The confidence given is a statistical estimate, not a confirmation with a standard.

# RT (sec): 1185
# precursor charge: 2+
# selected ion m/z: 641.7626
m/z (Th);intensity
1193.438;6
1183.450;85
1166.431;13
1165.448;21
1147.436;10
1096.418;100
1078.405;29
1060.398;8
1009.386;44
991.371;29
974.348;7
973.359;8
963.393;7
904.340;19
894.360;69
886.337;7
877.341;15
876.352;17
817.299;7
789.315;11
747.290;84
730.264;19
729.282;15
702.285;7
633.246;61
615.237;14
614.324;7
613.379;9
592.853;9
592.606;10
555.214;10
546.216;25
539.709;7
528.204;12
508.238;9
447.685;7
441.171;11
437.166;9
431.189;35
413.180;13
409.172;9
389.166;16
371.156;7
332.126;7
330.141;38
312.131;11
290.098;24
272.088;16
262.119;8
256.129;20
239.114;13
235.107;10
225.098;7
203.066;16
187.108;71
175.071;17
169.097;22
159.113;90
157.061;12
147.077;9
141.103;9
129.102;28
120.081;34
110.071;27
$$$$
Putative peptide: VSSDFNSDTHSS (prob. 0.99)
Elemental formula: C51H75N15O24 | Theoretical neutral mass: 1281.5109 Da | Mass error: -0.2 ppm | Explained intensity: 83% | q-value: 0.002 | Organism: Homo sapiens | Order not shown by the fragments: H10-S12
Annotated peaks:
  110.071 Imm-H
  120.081 Imm-F
  159.113 a2
  169.097 b2-H2O
  175.071 y2-H2O
  187.108 b2
  203.066 internal SD
  225.098 internal HS
  239.114 internal TH
  256.129 b3-H2O
  262.119 internal FN
  272.088 internal SSD-H2O
  290.098 internal SSD
  312.131 y3-H2O
  330.141 y3
  371.156 b4-H2O
  389.166 b4
  413.180 y4-H2O
  431.189 y4
  437.166 internal SSDF
  441.171 internal SDTH
  447.685 y8(2+)
  528.204 y5-H2O
  539.709 y10-H2O(2+)
  546.216 y5
  615.237 y6-H2O
  633.246 y6
  729.282 y7-H2O
  730.264 y7-NH3
  747.290 y7
  876.352 y8-H2O
  877.341 y8-NH3
  894.360 y8
  991.371 y9-H2O
  1009.386 y9
  1078.405 y10-H2O
  1096.418 y10
  1165.448 y11-H2O
  1166.431 y11-NH3
  1183.450 y11

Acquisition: Species listed for the study: Escherichia coli and Homo sapiens. The sample: strain: A549; material: cells. Enzyme: none (no digestion step). Spectra from Orbitrap Exploris 480, fragmentation method HCD.